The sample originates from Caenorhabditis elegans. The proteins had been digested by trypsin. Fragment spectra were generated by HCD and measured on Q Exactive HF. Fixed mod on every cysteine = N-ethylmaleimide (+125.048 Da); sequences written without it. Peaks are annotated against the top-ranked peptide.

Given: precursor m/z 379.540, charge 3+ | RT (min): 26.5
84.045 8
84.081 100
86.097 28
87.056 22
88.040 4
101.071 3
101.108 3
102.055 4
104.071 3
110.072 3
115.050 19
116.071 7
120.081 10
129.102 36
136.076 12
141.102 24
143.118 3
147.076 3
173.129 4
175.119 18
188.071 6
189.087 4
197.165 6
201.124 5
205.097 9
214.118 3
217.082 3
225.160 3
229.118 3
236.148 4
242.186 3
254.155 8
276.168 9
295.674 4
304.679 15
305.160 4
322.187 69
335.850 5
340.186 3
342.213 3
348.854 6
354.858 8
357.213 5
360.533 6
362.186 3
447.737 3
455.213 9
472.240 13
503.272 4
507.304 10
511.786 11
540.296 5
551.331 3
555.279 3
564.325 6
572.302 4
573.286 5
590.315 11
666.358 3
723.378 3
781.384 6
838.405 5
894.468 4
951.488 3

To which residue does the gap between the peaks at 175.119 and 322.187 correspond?
The spacing of 147.068 matches phenylalanine (F), whose residue mass is 147.068.

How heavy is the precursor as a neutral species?
1135.598 Da = 3 × (m/z − 1.00728).

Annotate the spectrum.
[(175.119, "y1 +R"), (322.187, "y2 +F"), (564.325, "y3 +K(+114.04)"), (242.186, "b2 +KL"), (357.213, "b3 +D"), (472.240, "b4 +D"), (573.286, "b5 +T"), (305.160, "y2-NH3"), (225.160, "b2-NH3"), (340.186, "b3-NH3"), (455.213, "b4-NH3"), (555.279, "b5-H2O"), (101.108, "a1"), (84.081, "imm(K-NH3)"), (86.097, "imm(L/I)"), (88.040, "imm(D)"), (120.081, "imm(F)")]

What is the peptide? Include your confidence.
KLDDTK(+114.04)FR (very strong)

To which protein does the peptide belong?
Probable splicing factor, arginine/serine-rich 3 (rsp-3, Q9NEW6), residues 176 to 183.